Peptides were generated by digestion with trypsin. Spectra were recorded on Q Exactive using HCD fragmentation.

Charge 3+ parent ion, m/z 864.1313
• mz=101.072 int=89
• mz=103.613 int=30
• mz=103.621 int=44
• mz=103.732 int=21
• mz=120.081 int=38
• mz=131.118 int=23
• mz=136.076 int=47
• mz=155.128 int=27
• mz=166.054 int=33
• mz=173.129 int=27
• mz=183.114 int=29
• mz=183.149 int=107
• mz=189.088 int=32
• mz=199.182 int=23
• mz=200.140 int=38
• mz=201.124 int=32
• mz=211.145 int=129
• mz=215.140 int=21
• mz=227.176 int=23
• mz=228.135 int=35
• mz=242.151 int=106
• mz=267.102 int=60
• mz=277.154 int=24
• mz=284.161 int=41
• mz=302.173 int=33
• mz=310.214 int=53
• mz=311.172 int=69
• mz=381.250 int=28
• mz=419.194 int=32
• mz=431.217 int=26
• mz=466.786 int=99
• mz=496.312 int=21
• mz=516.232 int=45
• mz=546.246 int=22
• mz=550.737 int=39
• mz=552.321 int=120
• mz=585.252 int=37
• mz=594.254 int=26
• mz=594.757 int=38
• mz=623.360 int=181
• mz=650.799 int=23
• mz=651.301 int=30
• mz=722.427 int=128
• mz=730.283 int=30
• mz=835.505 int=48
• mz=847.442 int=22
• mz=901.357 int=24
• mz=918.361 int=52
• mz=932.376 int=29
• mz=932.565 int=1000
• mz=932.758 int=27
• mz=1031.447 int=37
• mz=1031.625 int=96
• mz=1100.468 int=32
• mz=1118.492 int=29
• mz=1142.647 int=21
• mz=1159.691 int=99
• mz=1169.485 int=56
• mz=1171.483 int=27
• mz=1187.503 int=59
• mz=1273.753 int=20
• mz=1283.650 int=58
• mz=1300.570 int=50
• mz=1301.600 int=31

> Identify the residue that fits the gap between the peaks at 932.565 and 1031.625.
Peak-to-peak difference 99.060; matches valine (V), residue mass 99.068.

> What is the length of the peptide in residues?
24 residues in total.

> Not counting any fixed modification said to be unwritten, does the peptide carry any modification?
Yes. To be listed: a heavy SILAC label on R24.

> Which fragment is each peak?
mz,ion
101.072,imm Q
173.129,int(SI-CO)
183.114,int(SI-H2O)
183.149,int(PL-CO)
189.088,b2+
199.182,int(LL-CO)
200.140,int(QV-CO)
201.124,int(SI)
211.145,int(PL)
227.176,int(LL)
228.135,int(QV)
242.151,int(LQ)
284.161,b3-H2O+
302.173,b3+
310.214,int(VPL)
381.250,int(PLVA)
431.217,b4+
466.786,y9++
546.246,b5+
552.321,y5+
623.360,y6+
722.427,y7+
835.505,y8+
901.357,b8-NH3+
918.361,b8+
932.565,y9+
1031.447,b9+
1031.625,y10+
1100.468,b10-H2O+
1118.492,b10+
1142.647,y11-NH3+
1159.691,y11+
1187.503,b11-H2O+
1301.600,b12-NH3+

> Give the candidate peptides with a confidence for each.
TSIEDQDELSSLLQVPLVAGTVNR[Label:13C(6)]
Assignment confidence: 0.99

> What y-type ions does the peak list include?
y5, y6, y7, y8, y9, y10 and y11.